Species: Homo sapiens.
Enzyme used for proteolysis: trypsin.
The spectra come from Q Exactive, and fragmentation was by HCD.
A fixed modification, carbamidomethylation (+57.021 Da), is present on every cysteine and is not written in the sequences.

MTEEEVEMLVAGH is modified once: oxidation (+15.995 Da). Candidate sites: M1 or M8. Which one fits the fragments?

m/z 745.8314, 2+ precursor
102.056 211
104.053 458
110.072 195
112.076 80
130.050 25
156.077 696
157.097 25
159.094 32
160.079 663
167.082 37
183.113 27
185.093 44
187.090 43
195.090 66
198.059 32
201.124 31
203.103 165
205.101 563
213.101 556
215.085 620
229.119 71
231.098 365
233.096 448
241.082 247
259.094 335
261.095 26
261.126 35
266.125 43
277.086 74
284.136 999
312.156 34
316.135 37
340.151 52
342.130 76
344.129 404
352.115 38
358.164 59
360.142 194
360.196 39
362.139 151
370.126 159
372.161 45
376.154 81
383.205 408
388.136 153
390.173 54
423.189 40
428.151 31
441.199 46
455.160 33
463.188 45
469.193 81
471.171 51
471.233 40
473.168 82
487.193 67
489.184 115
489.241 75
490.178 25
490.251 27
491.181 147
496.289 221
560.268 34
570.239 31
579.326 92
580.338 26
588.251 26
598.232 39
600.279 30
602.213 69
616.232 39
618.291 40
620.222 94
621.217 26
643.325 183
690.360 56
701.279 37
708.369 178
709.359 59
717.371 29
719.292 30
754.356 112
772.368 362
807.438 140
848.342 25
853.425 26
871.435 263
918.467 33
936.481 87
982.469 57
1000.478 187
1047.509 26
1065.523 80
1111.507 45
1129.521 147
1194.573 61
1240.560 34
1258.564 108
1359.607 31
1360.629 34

The residue carrying it is M8: MTEEEVEM[Oxidation]LVAGH. The ion evidence from b2+ at 233.096, y7+ at 772.368 and y8+ at 871.435 matches a modified M8 and not a modification on M1.

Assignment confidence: 99%
Labelled peaks:
- 156.077: y1+
- 213.101: y2+
- 284.136: y3+
- 383.205: y4+
- 496.289: y5+
- 643.325: y6+
- 772.368: y7+
- 871.435: y8+
- 1000.478: y9+
- 1129.521: y10+
- 1258.564: y11+
- 1359.607: y12+
- 233.096: b2+
- 362.139: b3+
- 491.181: b4+
- 620.222: b5+
- 719.292: b6+
- 848.342: b7+
- 195.090: y2-H2O+
- 266.125: y3-H2O+
- 579.326: y6-CH4SO+
- 708.369: y7-CH4SO+
- 754.356: y7-H2O+
- 807.438: y8-CH4SO+
- 853.425: y8-H2O+
- 936.481: y9-CH4SO+
- 982.469: y9-H2O+
- 1065.523: y10-CH4SO+
- 1111.507: y10-H2O+
- 1194.573: y11-CH4SO+
- 1240.560: y11-H2O+
- 215.085: b2-H2O+
- 344.129: b3-H2O+
- 473.168: b4-H2O+
- 602.213: b5-H2O+
- 701.279: b6-H2O+
- 205.101: a2+
- 463.188: a4+
- 201.124: EV-CO internal
- 203.103: TE-CO internal
- 229.119: EV internal
- 231.098: TE internal
- 241.082: EE-H2O internal
- 259.094: EE internal
- 261.126: M[Oxidation]L internal
- 277.086: EM[Oxidation] internal
- 340.151: EEV-H2O internal
- 342.130: TEE-H2O internal
- 358.164: EEV internal
- 360.142: TEE internal
- 360.196: M[Oxidation]LV internal
- 370.126: EEE-H2O internal
- 376.154: VEM[Oxidation] internal
- 388.136: EEE internal
- 489.184: TEEE internal
- 489.241: VEM[Oxidation]L internal
- 102.056: Imm-E
- 104.053: Imm-M
- 110.072: Imm-H